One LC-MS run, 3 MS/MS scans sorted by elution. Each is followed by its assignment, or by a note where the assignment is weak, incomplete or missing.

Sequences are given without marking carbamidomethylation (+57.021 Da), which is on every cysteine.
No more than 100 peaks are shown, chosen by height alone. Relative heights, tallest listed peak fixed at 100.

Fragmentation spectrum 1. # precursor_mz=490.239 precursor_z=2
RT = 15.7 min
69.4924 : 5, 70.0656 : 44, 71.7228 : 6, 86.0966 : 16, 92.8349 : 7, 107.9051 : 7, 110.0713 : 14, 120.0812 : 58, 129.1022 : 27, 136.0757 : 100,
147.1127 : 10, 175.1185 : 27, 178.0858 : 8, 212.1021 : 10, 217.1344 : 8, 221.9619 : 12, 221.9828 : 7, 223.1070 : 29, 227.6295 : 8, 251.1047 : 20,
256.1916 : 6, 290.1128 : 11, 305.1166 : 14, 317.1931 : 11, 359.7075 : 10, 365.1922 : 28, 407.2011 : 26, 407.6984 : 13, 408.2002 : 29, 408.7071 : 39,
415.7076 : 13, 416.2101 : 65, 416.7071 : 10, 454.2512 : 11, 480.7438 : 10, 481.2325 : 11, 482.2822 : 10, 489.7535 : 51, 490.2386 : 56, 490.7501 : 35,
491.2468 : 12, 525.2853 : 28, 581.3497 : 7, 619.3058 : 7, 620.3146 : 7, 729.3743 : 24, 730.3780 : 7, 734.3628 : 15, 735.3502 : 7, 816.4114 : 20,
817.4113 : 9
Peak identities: y1 +R (175.1185) | y3 +AA (317.1931) | y4 +H (454.2512) | y4 2+ (227.6295) | y5 +A (525.2853) | y7 +GF (729.3743) | y7 2+ (365.1922) | y8 +S (816.4114) | y8 2+ (408.7071) | b2 +YS (251.1047) | b3-H2O (290.1128) | a2 (223.1070) | parent-H2O 2+ (481.2325) | parent 2+ (490.2386) | Imm-H (110.0713) | Imm-F (120.0812) | Imm-Y (136.0757) | y7 isotope (730.3780) | y8 isotope (817.4113)
Likeliest peptide: YSGFAHAAR
Confidence in the match: 0.80
Could also be: none

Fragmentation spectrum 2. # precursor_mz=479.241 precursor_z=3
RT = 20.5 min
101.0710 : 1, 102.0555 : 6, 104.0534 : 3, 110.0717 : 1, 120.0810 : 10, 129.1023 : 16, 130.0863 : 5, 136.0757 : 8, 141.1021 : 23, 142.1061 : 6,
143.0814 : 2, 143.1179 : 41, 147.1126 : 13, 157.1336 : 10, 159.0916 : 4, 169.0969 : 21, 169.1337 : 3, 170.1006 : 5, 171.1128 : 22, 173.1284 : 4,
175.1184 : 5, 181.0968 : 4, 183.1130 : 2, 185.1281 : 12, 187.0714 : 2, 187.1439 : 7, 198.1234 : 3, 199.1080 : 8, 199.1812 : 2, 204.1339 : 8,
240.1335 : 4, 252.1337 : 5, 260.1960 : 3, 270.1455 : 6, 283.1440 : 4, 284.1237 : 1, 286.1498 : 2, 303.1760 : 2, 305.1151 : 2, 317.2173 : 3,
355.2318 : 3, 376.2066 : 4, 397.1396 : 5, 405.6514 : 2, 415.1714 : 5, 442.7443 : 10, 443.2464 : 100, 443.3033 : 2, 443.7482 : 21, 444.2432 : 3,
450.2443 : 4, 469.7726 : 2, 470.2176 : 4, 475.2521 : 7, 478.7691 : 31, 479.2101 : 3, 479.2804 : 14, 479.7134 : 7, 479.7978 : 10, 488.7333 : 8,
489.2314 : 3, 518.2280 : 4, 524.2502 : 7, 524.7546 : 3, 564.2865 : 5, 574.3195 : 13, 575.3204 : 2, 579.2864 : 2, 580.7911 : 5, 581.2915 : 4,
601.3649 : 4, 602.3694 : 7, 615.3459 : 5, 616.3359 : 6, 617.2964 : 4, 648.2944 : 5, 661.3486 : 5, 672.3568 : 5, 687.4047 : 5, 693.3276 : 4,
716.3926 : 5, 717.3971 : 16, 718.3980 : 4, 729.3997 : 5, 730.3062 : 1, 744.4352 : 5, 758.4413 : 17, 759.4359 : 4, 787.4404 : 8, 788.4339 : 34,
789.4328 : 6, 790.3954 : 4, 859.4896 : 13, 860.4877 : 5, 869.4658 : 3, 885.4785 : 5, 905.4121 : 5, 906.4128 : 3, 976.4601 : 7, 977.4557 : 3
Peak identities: -
Likeliest peptide: not identified
Some peaks fit a peptide that may have been co-isolated: KMEEVEENFQR/3 at m/z 480.23, with y1 (175.1184) | y2 (303.1760) | y3 (450.2443) | b4 (518.2280) | y4 (564.2865) | b5 (617.2964) | y5 (693.3276)

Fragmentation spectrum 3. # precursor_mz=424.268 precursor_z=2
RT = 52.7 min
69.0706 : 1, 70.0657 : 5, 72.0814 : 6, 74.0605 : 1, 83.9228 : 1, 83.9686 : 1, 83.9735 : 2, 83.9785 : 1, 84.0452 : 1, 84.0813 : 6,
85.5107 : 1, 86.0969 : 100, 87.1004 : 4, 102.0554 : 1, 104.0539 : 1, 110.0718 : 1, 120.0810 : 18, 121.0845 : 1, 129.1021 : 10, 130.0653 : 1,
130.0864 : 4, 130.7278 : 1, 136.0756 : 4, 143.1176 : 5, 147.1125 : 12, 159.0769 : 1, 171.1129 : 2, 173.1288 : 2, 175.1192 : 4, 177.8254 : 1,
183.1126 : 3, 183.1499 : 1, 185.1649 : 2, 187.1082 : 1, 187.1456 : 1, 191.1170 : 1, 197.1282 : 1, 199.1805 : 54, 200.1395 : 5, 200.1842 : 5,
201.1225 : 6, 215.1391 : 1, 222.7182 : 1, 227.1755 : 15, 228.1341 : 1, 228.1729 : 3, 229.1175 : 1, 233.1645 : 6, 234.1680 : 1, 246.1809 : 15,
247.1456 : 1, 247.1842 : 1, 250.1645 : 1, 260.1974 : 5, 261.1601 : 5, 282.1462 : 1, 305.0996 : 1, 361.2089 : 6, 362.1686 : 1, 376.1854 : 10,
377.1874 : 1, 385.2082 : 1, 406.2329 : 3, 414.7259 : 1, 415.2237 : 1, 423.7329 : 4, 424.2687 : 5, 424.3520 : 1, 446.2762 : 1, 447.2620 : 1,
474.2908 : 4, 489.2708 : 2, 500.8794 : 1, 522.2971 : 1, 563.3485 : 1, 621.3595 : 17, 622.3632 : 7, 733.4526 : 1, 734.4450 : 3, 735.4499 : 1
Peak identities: y1 +K (147.1125) | y2 +V (246.1809) | y3 +D (361.2089) | y4 +I (474.2908) | y5 +F (621.3595) | y6 +L (734.4450) | b2 +LL (227.1755) | y1-H2O (129.1021) | y1-NH3 (130.0864) | a2 (199.1805) | parent 2+ (424.2687) | int. ID-CO (201.1225) | int. ID (229.1175) | int. LF-CO (233.1645) | int. LF (261.1601) | int. FID (376.1854) | int. LFID (489.2708) | Imm-V (72.0814) | Imm-K-NH3 (84.0813) | Imm-L/I (86.0969) | Imm-F (120.0810) | Imm-L/I isotope (87.1004) | Imm-F isotope (121.0845) | a2 isotope (200.1842) | int. LF-CO isotope (234.1680) | y2 isotope (247.1842) | int. FID isotope (377.1874) | y5 isotope (622.3632) | y6 isotope (735.4499)
Likeliest peptide: LLFIDVK
Confidence in the match: 0.95
Could also be: none
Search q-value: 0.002

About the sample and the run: Taxonomy: Psylliodes chrysocephalus. Experimental condition: material: whole body, adult females (pool of 4). Digestion of the proteins employed trypsin. Peptides were fragmented with HCD and the spectra were recorded on Q Exactive.